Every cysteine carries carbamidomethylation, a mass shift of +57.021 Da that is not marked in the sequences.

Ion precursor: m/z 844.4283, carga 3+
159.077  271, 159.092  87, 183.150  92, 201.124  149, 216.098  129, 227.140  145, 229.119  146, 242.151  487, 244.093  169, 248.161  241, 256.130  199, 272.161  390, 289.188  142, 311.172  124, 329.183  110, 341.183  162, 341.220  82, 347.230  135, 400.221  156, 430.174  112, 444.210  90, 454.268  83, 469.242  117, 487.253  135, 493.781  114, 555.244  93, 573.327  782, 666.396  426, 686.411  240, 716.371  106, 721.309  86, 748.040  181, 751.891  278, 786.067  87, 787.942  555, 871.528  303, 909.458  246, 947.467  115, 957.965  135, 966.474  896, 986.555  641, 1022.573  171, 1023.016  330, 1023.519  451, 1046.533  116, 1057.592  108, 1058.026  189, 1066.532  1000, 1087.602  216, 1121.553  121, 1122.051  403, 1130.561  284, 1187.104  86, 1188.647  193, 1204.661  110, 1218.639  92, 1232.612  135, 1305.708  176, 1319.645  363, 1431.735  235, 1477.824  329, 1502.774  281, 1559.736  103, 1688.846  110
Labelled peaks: {"y19^2": 1066.532, "y17^2": 966.474, "y5": 573.327, "y9": 986.555, "int LQ": 242.151, "y18^2 13C": 1023.519, "y20-NH3^2": 1122.051, "b3": 272.161, "y18^2": 1023.016, "y8": 871.528, "y20^2": 1130.561, "y14": 1502.774, "y14^2": 751.891, "b2": 159.077, "y16^2": 909.458, "y2": 248.161, "y6": 686.411, "y13": 1431.735, "y10": 1087.602, "y11": 1188.647, "y19-NH3^2": 1058.026, "int NE": 244.093, "b4": 400.221, "int SI": 201.124, "int EV": 229.119, "y17-NH3^2": 957.965, "b5": 487.253, "y3": 347.230, "int QS": 216.098, "int LQS-H2O": 311.172, "y20-H2O^2": 1121.553, "b5-H2O": 469.242, "y9^2": 493.781, "int NEW": 430.174, "y15": 1688.846, "int LQS": 329.183, "y13^2": 716.371, "int SINE": 444.210, "imm(W)": 159.092, "y21^2": 1187.104}
Top hit: SALQSINEWAS(fo)QTTDGKLPEVTK, probability 0.85
Elemental formula: C109H175N29O40 | Calculated monoisotopic mass: 2530.2551 Da | Explained intensity: 72% | Cleavages seen: 17 of 22 | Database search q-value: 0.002 | Order taken from the database: S1-A2, S11-Q12, G16-K17, P19-E20, T22-K23

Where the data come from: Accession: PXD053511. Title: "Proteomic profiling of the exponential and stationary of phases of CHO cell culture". The sample material stems from Cricetulus griseus. Sample details: strain: CHO-K1GS (non-antibody producing); material: cell pellet; medium: CD FortiCHO with 4 mM L-glutamine; treatment: cycloheximide before harvest; dose: 100 µg/ml for 5 min; time: 96 h (exponential phase). Digestion was done with trypsin. The instrument in this experiment was Orbitrap Eclipse; ions were fragmented by HCD.